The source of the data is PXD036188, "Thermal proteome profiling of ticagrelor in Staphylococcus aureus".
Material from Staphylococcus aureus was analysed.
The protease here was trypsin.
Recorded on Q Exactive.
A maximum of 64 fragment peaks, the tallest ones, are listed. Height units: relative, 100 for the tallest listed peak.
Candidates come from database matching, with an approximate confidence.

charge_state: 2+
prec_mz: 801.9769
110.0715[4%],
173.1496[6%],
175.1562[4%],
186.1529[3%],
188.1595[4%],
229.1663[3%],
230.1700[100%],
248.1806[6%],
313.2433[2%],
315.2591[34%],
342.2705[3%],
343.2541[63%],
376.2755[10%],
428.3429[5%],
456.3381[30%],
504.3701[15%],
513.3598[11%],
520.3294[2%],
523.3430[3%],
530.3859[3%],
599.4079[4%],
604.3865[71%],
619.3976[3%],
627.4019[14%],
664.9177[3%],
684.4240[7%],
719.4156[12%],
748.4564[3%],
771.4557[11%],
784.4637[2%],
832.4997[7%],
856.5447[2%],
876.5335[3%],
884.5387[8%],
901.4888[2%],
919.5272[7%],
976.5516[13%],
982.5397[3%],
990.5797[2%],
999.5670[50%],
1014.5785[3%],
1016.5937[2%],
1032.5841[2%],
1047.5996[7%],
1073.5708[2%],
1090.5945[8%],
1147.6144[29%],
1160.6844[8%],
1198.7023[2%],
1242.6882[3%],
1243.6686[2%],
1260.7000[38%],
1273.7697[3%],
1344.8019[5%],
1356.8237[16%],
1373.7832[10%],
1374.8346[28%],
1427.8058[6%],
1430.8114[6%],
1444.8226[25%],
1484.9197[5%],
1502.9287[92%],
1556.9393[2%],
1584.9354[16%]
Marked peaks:
* 376.28 = y1
* 604.39 = y2
* 719.42 = y3
* 832.50 = y4
* 919.53 = y5
* 976.55 = y6
* 1090.59 = y7
* 1147.61 = y8
* 1260.70 = y9
* 343.25 = b1
* 456.34 = b2
* 513.36 = b3
* 627.40 = b4
* 684.42 = b5
* 771.46 = b6
* 884.54 = b7
* 999.57 = b8
* 1073.57 = y7-NH3
* 1242.69 = y9-H2O
* 1243.67 = y9-NH3
* 982.54 = b8-NH3
* 315.26 = a1
* 428.34 = a2
* 599.41 = a4
* 856.54 = a7
* 230.17 = intact tag
Shortlist:
- (+229.16)-ILGNGSLDK(+100.02)K(+229.16) (90%)
Mods: a TMT 6/10/11-plex tag on the N-terminus, succinylation on K9 and a TMT 6/10/11-plex tag on K10
Theoretical neutral mass: 1601.9394 Da
Bonds covered: 9 of 9
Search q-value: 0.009
Precursor neutral mass: 1601.939 Da
Order not fixed by the main ion series: none